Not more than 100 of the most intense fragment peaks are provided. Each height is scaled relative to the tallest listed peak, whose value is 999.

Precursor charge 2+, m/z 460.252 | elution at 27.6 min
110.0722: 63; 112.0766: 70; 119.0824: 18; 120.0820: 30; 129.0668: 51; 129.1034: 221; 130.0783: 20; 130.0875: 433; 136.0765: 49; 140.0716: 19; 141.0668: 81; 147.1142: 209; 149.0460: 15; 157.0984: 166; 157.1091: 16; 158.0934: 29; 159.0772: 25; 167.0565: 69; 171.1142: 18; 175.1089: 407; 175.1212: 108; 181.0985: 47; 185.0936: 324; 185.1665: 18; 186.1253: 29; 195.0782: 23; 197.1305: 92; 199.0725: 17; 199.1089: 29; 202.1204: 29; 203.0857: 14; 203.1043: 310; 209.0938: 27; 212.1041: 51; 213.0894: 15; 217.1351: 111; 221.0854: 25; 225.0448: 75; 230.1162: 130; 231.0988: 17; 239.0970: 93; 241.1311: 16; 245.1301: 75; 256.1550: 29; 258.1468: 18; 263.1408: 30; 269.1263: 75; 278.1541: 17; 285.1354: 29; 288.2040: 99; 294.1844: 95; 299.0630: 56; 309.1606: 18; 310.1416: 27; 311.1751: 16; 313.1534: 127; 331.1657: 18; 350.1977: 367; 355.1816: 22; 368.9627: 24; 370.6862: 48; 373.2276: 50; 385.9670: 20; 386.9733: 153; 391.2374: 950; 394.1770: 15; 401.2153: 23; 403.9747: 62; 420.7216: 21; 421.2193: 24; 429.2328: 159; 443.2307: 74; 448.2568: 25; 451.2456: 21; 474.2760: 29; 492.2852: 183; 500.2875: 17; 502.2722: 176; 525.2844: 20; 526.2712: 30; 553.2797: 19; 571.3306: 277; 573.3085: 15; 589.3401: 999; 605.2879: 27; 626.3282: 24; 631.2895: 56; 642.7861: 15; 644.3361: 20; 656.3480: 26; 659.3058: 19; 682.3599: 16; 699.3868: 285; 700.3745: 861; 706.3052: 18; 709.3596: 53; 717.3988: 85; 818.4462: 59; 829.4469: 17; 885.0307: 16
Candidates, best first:
  TTQPTPFK - 99%
Modifications: none
Molecular formula: C42H66N10O13
Calculated mass: 918.4811 Da
Share of listed intensity explained: 71%
From protein: E3 SUMO-protein ligase RanBP2 (RANBP2, P49792)
Residues: 1025-1032
Taxon: Homo sapiens
Order not shown by the fragments: none
Annotated peaks: 120.0820: immonium F, 129.1034: y1-18, 130.0875: y1-17, 147.1142: y1, 171.1142: internal PT-28, 175.1089: a2, 181.0985: internal PT-18, 185.0936: b2-18, 199.1089: internal PT, 202.1204: internal TQ-28, 203.1043: b2, 212.1041: internal TQ-18, 217.1351: internal PF-28, 230.1162: internal TQ, 245.1301: internal PF, 294.1844: y2, 313.1534: b3-18, 331.1657: b3, 350.1977: y6-18^2, 373.2276: y3-18, 391.2374: y3, 401.2153: y7-17^2, 443.2307: internal PTPF, 451.2456: precursor-18^2, 474.2760: y4-18, 492.2852: y4, 571.3306: y5-18, 589.3401: y5, 699.3868: y6-18, 700.3745: y6-17, 717.3988: y6, 818.4462: y7

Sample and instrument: Source organism: Homo sapiens. Ion dissociation was performed by HCD.